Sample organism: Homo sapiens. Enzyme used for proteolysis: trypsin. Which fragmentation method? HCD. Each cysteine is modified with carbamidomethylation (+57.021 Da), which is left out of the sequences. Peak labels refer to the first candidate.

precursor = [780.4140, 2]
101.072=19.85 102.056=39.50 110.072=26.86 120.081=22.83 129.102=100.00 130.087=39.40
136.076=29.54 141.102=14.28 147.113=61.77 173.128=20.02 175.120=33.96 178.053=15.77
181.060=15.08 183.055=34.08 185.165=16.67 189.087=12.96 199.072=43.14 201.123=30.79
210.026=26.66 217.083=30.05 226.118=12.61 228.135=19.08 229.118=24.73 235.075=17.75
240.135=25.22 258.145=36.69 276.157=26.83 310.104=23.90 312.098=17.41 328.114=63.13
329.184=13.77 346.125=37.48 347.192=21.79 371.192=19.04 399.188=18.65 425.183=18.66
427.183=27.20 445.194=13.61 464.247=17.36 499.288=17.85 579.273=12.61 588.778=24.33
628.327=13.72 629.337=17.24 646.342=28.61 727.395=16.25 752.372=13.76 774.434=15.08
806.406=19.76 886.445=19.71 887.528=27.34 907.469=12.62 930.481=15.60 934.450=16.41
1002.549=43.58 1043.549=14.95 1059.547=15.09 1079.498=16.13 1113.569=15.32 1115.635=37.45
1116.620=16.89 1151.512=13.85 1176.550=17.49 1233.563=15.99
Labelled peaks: y1-H2O 129.102 | b3-H2O 328.114 | y1 147.113 | y8 1002.549 | b2-H2O 199.072 | a1 102.056 | y1-NH3 130.087 | b3 346.125 | y9 1115.635 | y2-H2O 258.145 | b2 217.083 | y5 646.342 | y7 887.528 | b4-H2O 427.183 | y2 276.157 | immonium Q 101.072 | int EQL 371.192 | y4-H2O 499.288 | y6 774.434 | y5-H2O 628.327 | b4 445.194 | a2 189.087
ID: ESEVLDLKEQLEK (very high)
PTMs: none
Matched intensity: 48%
Bonds covered: 9 of 12
Protein: Pericentrin (PCNT, O95613)
Protein positions: 1652-1664
Organism: Homo sapiens
Measured neutral mass: 1558.813 Da
Order not fixed by the main ion series: E1-S2, E9-L11